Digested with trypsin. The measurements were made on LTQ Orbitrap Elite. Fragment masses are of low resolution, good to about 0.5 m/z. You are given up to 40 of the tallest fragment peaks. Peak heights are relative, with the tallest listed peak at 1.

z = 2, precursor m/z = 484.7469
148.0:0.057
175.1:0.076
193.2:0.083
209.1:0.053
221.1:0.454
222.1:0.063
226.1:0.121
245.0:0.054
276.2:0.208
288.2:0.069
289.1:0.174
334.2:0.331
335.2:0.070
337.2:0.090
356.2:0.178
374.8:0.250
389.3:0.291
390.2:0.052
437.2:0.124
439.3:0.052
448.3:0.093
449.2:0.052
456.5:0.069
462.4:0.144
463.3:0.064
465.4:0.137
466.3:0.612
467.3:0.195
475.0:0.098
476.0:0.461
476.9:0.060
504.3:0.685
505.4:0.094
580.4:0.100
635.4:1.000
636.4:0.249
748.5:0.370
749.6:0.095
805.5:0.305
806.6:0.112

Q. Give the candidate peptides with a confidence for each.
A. YGLMDTLR (confidence 0.99)

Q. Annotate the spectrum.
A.
635.4 → y5
504.3 → y4
476.0 → precursor-H2O²⁺
221.1 → b2
748.5 → y6
334.2 → b3
805.5 → y7
389.3 → y3
374.8 → y6²⁺
636.4 → y5 isotope
437.2 → a4
806.6 → y7 isotope
580.4 → b5
749.6 → y6 isotope
505.4 → y4 isotope
193.2 → a2
175.1 → y1
288.2 → y2
390.2 → y3 isotope

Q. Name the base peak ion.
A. That's y5 at m/z 635.4, in other words the last 5 residues (MDTLR), charge 1+.

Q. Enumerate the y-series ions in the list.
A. y1, y2, y3, y4, y5, y6 and y7.